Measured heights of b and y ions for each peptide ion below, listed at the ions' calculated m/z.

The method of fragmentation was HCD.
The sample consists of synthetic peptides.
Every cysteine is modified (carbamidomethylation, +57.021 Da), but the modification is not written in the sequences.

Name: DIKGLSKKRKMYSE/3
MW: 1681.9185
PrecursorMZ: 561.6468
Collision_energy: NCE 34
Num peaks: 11
148.06 67 y_1
229.12 10 b_2
235.09 21 y_2
414.23 4 b_4
471.25 2 y_7++
578.81 11 y_9++
635.35 8 y_10++
663.86 100 y_11++
724.92 9 b_12++
727.91 96 y_12++
813.39 4 y_6

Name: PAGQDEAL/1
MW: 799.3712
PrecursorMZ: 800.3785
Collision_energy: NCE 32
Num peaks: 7
169.10 39 b_2
203.14 6 y_2
226.12 25 b_3
354.18 80 b_4
469.20 100 b_5
598.25 34 b_6
669.28 38 b_7

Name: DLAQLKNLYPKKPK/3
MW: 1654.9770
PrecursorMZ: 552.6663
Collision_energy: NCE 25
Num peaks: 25
147.11 2 y_1
229.12 36 b_2
244.17 10 y_2
299.21 30 y_5++
300.16 12 b_3
372.26 5 y_3
380.74 7 y_6++
392.22 4 b_7++
428.21 6 b_4
437.28 2 y_7++
448.76 10 b_8++
494.30 5 y_8++
500.36 4 y_4
530.30 6 b_9++
558.35 16 y_9++
597.41 100 y_5
614.89 28 y_10++
669.39 4 b_6
678.92 29 y_11++
706.92 13 b_12++
714.44 96 y_12++
760.47 7 y_6
783.44 17 b_7
896.52 35 b_8
1059.58 7 b_9

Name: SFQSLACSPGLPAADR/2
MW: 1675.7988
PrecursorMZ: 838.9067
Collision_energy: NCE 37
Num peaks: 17
175.12 63 y_1
235.11 26 b_2
290.15 8 y_2
361.18 8 y_3
363.17 21 b_3
450.20 14 b_4
529.27 91 y_5
634.32 4 b_6
642.36 7 y_6
699.38 13 y_7
796.43 99 y_8
883.46 55 y_9
1043.49 76 y_10
1114.53 100 y_11
1227.61 25 y_12
1314.65 34 y_13
1442.71 3 y_14

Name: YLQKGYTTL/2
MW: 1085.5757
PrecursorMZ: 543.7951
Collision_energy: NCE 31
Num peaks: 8
132.10 100 y_1
233.15 79 y_2
277.15 66 b_2
405.21 36 b_3
682.38 26 y_6
810.44 80 y_7
854.44 43 b_7
923.52 37 y_8

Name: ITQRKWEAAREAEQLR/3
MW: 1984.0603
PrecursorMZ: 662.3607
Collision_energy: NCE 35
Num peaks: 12
175.12 100 y_1
416.26 29 y_3
522.28 100 y_9++
616.34 43 y_5
620.85 14 b_10++
679.84 57 y_11++
743.89 57 y_12++
745.38 43 y_6
785.41 71 b_13++
849.44 57 b_14++
905.98 29 b_15++
942.52 29 b_7

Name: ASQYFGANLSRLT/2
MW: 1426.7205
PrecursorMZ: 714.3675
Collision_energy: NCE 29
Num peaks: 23
120.07 2 y_1
159.08 6 b_2
233.15 3 y_2
287.14 31 b_3
389.25 9 y_3
450.20 20 b_4
476.28 24 y_4
489.77 2 y_9++
571.30 2 y_10++
589.37 13 y_5
597.27 6 b_5
598.30 2 b_11++
635.33 3 y_11++
654.29 2 b_6
703.41 24 y_6
725.33 2 b_7
774.45 16 y_7
831.47 100 y_8
952.45 2 b_9
978.54 83 y_9
1141.60 44 y_10
1195.59 3 b_11
1269.66 3 y_11